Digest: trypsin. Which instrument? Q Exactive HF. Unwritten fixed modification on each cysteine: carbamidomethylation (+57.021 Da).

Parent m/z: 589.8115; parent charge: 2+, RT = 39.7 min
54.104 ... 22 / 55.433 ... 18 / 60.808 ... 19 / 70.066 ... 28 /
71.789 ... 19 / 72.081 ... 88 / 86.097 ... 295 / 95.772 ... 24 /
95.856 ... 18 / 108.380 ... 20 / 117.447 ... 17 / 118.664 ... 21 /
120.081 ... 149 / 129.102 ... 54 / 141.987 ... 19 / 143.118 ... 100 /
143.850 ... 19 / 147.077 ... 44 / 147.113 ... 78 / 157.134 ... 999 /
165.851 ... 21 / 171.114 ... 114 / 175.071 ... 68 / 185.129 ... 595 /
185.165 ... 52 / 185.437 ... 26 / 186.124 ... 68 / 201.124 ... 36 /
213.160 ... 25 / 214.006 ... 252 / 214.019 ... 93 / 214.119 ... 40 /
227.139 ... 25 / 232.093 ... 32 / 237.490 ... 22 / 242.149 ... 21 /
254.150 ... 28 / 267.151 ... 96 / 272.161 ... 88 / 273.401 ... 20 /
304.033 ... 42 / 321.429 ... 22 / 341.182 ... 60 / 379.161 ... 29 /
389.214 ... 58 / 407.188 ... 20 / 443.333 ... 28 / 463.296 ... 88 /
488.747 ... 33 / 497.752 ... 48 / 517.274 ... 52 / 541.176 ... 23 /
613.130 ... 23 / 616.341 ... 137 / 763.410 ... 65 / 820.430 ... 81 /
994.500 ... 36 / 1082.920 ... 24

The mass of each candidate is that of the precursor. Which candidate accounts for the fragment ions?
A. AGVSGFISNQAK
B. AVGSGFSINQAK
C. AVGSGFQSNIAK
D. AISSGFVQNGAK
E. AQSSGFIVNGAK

Best fit: D
Matched b and y ions per candidate: 1 for A, 2 for B, 2 for C, 10 for D and 2 for E.

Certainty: 99%
Ions assigned: a2 = 157.134; b2 = 185.129; imm(L/I) = 86.097; imm(F) = 120.081; y6 = 616.341; b3 = 272.161; imm(V) = 72.081; y8 = 820.430; y1 = 147.113; int(SS) = 175.071; y7 = 763.410; b4-H2O = 341.182; y4 = 389.214; y1-H2O = 129.102; y5 = 517.274; y10++ = 497.752; int(SS-CO) = 147.077; y2-NH3 = 201.124; y10 = 994.500; y10-H2O++ = 488.747; int(SSG) = 232.093; int(SSGF) = 379.161; b3-H2O = 254.150